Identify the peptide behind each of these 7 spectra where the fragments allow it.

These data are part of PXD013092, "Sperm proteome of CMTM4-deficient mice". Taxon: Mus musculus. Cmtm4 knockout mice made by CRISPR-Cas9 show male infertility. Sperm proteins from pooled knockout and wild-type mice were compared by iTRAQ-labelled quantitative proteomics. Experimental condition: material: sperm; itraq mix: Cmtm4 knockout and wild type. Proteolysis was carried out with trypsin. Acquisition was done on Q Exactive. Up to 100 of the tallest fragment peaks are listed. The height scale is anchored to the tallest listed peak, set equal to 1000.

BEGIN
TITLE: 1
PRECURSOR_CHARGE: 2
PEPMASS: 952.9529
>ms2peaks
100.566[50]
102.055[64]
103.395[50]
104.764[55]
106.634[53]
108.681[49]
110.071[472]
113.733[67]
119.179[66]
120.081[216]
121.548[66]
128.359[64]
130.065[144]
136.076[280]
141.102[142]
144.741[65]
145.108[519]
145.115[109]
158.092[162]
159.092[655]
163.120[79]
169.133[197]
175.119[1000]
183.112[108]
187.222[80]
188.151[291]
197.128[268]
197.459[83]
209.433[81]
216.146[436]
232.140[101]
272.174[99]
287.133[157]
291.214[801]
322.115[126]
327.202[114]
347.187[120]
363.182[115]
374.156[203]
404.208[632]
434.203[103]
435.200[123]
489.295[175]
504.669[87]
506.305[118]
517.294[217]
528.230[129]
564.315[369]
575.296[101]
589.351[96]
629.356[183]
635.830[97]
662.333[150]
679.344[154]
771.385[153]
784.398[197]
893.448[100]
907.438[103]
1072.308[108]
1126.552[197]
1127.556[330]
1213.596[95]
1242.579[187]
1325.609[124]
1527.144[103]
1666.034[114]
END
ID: no reliable match

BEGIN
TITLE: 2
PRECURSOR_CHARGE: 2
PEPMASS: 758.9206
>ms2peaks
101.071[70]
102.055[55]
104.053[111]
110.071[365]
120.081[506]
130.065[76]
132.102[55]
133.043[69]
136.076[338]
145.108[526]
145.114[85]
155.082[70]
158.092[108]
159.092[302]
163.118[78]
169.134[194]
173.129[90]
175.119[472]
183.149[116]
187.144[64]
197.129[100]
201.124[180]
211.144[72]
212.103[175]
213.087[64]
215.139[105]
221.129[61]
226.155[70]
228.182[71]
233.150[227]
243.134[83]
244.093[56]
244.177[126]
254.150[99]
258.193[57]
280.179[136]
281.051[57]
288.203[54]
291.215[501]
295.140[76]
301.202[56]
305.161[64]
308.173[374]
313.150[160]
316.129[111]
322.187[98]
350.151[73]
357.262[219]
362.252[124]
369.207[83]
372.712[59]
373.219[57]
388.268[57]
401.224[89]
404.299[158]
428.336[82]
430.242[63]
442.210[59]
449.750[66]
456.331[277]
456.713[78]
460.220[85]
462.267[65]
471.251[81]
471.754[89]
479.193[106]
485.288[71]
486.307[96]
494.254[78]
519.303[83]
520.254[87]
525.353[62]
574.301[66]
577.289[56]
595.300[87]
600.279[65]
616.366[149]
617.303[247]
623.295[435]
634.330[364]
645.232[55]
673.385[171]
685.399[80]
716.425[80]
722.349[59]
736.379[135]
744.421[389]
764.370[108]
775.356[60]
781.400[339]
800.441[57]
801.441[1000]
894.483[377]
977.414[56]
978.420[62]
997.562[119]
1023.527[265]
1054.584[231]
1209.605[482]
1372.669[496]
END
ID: unassigned

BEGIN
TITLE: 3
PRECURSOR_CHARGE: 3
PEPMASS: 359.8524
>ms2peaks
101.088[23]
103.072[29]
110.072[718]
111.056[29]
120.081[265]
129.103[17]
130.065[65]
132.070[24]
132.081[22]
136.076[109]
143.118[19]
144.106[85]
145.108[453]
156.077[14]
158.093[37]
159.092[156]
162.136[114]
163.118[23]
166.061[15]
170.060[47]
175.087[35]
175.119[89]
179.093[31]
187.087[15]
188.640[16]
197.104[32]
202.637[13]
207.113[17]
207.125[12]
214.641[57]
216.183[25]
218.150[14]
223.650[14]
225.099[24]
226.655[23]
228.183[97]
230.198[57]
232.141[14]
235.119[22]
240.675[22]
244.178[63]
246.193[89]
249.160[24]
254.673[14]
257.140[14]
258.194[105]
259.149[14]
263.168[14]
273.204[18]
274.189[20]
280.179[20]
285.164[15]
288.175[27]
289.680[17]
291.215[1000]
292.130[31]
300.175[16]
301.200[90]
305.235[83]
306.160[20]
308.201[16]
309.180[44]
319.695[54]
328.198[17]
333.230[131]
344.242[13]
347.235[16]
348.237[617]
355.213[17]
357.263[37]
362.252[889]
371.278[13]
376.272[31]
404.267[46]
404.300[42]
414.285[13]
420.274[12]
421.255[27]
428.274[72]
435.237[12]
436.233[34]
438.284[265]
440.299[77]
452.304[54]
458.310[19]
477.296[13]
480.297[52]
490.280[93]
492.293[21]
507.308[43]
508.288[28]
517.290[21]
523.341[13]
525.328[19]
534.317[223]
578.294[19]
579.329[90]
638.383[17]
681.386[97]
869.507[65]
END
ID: none found

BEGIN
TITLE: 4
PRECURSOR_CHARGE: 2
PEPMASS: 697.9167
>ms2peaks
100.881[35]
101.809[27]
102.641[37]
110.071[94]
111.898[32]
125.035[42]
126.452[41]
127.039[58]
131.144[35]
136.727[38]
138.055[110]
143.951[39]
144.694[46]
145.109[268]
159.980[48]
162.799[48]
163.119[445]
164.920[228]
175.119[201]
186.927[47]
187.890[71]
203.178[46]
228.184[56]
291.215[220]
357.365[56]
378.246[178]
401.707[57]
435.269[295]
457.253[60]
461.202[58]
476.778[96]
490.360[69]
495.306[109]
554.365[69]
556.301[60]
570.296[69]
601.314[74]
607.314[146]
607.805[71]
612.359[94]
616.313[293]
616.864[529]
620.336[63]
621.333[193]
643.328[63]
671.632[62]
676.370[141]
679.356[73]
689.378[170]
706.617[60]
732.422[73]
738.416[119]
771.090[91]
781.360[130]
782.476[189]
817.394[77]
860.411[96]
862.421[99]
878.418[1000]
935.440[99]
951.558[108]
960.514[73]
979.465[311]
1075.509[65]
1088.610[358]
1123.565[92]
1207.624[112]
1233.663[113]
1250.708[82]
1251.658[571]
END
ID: unknown

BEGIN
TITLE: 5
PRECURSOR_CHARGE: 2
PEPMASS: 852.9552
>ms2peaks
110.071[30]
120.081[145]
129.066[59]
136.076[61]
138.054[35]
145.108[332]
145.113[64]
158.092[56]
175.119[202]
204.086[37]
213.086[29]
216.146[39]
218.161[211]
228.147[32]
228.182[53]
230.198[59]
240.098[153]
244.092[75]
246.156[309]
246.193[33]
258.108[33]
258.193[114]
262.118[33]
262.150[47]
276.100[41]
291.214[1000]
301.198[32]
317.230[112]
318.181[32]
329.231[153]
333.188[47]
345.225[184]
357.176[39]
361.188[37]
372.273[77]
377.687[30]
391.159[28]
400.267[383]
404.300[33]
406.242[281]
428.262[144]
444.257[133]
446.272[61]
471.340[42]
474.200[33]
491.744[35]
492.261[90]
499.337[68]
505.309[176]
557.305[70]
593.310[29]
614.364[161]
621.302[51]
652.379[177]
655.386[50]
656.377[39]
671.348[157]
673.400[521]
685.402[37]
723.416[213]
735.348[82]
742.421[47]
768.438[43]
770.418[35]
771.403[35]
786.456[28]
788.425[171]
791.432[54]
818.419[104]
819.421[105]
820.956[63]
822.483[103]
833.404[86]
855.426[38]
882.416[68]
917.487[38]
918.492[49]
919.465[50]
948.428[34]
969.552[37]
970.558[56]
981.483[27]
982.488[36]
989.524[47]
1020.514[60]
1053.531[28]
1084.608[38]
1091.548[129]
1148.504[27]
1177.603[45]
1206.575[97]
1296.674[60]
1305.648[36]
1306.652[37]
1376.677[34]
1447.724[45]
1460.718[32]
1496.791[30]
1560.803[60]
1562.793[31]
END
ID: (+144.10)-TVM(+15.99)ENFVAFVDK(+144.10) with an M+1 precursor
Conf.: 90%
Competing matches: nothing close
Modified residues: an iTRAQ 4-plex tag on the N-terminus, oxidation on M3 and an iTRAQ 4-plex tag on K12; Calculated mass: 1702.8844 Da
Peak assignments: 120.081 imm. F | 145.108 cleaved tag | 218.161 a(1) | 246.156 b(1) | 291.214 y(1) | 317.230 a(2) | 318.181 internal FVA | 345.225 b(2) | 361.188 internal NFV | 391.159 internal ENF | 406.242 y(2) | 428.262 b(3)-CH4SO | 492.261 b(3) | 505.309 y(3) | 557.305 b(4)-CH4SO | 593.310 a(4) | 621.302 b(4) | 652.379 y(4) | 671.348 b(5)-CH4SO | 723.416 y(5) | 735.348 b(5) | 818.419 b(6)-CH4SO | 819.421 b(6)-CH4SO isotope | 822.483 y(6) | 882.416 b(6) | 917.487 b(7)-CH4SO | 918.492 b(7)-CH4SO isotope | 969.552 y(7) | 970.558 y(7) isotope | 981.483 b(7) | 982.488 b(7) isotope

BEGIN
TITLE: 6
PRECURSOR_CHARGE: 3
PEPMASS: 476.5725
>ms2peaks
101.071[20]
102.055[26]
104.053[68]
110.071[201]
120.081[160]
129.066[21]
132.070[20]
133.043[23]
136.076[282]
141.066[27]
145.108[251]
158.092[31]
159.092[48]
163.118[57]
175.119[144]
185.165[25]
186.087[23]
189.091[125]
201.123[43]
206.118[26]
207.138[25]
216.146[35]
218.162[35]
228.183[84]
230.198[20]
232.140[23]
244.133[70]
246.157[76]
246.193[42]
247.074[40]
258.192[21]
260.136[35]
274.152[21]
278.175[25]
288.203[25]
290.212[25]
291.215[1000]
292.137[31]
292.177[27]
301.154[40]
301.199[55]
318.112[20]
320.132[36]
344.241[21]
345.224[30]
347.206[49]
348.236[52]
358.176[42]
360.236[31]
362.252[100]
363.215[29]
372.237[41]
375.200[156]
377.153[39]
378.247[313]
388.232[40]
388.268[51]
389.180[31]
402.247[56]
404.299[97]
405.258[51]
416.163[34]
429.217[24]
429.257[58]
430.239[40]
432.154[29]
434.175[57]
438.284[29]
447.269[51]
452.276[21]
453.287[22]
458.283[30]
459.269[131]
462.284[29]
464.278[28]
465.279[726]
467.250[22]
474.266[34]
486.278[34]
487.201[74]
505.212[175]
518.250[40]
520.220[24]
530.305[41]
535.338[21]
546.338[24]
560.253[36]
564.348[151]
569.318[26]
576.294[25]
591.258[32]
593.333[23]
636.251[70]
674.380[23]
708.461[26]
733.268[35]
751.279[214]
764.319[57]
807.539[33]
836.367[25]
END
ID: unknown

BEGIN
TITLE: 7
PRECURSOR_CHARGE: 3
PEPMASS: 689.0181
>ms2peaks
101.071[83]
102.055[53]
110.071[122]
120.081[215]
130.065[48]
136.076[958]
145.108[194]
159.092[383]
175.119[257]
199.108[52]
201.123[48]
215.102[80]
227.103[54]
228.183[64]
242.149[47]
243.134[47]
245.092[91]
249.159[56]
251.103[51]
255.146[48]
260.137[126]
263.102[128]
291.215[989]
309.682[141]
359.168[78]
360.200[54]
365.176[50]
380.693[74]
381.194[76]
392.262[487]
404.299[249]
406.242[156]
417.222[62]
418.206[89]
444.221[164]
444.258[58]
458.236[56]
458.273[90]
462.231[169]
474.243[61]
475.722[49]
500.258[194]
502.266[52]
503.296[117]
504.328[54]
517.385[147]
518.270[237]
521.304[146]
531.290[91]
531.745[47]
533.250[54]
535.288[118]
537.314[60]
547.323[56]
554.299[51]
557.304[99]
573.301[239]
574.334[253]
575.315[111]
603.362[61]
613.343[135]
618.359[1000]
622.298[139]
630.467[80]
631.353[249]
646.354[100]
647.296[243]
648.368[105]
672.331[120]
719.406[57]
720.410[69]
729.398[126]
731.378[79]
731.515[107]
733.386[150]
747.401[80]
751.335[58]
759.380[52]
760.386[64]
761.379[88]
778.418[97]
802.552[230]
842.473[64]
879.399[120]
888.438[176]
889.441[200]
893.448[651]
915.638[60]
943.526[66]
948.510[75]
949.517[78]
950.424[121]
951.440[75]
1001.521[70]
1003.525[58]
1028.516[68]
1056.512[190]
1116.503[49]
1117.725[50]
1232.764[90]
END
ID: none found